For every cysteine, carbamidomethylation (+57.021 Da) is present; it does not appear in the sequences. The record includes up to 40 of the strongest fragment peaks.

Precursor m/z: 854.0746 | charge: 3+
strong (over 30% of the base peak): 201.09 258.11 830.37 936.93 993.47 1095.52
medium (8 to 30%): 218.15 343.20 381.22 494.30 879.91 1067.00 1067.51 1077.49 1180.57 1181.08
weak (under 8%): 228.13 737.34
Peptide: AEGLGFLNVADSATHHEMADLYAK
Match probability: 0.99
Modifications: none
Chemical formula: C112H170N30O37S
Theoretical neutral mass: 2559.2064 Da
Precursor mass error: -1.7 ppm
Intensity explained: 90%
Cleavages seen: 12 of 23
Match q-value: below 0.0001
Taxon: Pseudomonas putida
Measured neutral mass: 2559.202 Da
Fragment annotation: 218.15 [y2] | 381.22 [y3] | 494.30 [y4] | 737.34 [y13^2+] | 830.37 [y15^2+] | 879.91 [y16^2+] | 936.93 [y17^2+] | 993.47 [y18^2+] | 1067.00 [y19^2+] | 1095.52 [y20^2+] | 1180.57 [y22^2+] | 201.09 [b2] | 258.11 [b3] | 228.13 [internal-LN] | 1181.08 [y22^2+ M+1]

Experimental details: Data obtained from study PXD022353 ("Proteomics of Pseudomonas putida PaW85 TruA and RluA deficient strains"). Sample species: Pseudomonas putida KT2440. Recorded for this sample: strain: PaW85 (KT2440 isogenic); material: whole cells; genotype: rluA deletion; medium: M9 glucose + casamino acids; time: mid-log phase. Protease for the digest: trypsin. MS/MS acquired on LTQ Orbitrap XL.